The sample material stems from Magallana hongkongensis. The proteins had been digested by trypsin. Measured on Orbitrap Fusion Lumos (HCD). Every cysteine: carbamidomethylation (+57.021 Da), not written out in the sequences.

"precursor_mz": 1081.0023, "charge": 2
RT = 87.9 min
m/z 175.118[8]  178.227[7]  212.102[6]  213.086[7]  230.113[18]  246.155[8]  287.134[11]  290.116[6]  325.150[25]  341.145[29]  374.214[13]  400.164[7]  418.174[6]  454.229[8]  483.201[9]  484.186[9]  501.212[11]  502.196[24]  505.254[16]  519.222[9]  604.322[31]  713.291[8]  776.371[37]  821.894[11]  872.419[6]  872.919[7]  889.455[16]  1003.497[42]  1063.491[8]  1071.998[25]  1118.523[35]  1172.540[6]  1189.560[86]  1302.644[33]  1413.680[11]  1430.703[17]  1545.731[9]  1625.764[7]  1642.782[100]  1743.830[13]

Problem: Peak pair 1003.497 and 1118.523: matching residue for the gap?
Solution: Gap 115.026: aspartate (D), residue mass 115.027.

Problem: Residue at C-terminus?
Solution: R = arginine.

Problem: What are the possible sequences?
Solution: QTGMTPDQIADNLGDVMQAR (confident, 99%)

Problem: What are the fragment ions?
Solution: 175.12 -> y1+, 212.10 -> b2-H2O+, 213.09 -> b2-NH3+, 230.11 -> b2+, 246.16 -> y2+, 287.13 -> b3+, 290.12 -> internal-TGM, 341.15 -> internal-PDQ, 374.21 -> y3+, 400.16 -> b4-H2O+, 418.17 -> b4+, 454.23 -> internal-PDQI, 501.21 -> b5-H2O+, 502.20 -> b5-NH3+, 505.25 -> y4+, 519.22 -> b5+, 604.32 -> y5+, 713.29 -> b7-H2O+, 776.37 -> y7+, 821.89 -> y15++, 872.42 -> y16++, 872.92 -> y16++ isotope, 889.46 -> y8+, 1003.50 -> y9+, 1072.00 -> precursor-H2O++, 1118.52 -> y10+, 1172.54 -> y11-NH3+, 1189.56 -> y11+, 1302.64 -> y12+, 1413.68 -> y13-NH3+, 1430.70 -> y13+, 1545.73 -> y14+, 1625.76 -> y15-NH3+, 1642.78 -> y15+, 1743.83 -> y16+

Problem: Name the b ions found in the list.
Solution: b2, b3, b4 and b5.

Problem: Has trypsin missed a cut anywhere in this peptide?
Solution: No.

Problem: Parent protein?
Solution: Uncharacterized protein (A0A8W8NVJ3, Magallana gigas), residues 827 to 846 (not unique: other genes encoding it, 7).